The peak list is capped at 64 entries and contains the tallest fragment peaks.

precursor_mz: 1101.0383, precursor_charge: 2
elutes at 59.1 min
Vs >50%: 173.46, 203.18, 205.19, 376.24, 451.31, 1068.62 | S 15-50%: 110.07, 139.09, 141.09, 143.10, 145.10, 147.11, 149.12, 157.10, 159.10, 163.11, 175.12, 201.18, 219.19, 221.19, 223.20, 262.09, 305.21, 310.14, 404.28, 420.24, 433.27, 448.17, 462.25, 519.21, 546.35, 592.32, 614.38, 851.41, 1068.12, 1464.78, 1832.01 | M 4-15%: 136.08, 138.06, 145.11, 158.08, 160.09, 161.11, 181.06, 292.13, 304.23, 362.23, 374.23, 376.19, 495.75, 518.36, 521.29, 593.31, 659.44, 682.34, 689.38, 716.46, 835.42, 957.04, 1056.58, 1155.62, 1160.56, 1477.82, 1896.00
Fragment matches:
ion	m/z
y1	451.31
b2	262.09
y11	1464.78
y2	614.38
b3	448.17
b4	519.21
Y immonium	136.08
y8	1155.62
y7	1056.58
Potential peptides: {"NM(ox)WAAFPPDVGGNVDYK(itraq8)": 0.50}
Measured neutral mass: 2200.062 Da

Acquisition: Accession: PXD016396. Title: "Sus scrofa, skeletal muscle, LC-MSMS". The specimen is from Sus scrofa domesticus. Sample details: run type: fraction series; strain: Duroc x Landrace x Large White crossbred; material: longissimus dorsi skeletal muscle; multiplexed diets: control (1.31% lysine), lysine deficiency (0.83% lysine), lysine rescue, pooled reference; fraction: 14. Enzyme: trypsin. Spectra were acquired by HCD fragmentation; the instrument was Orbitrap Fusion.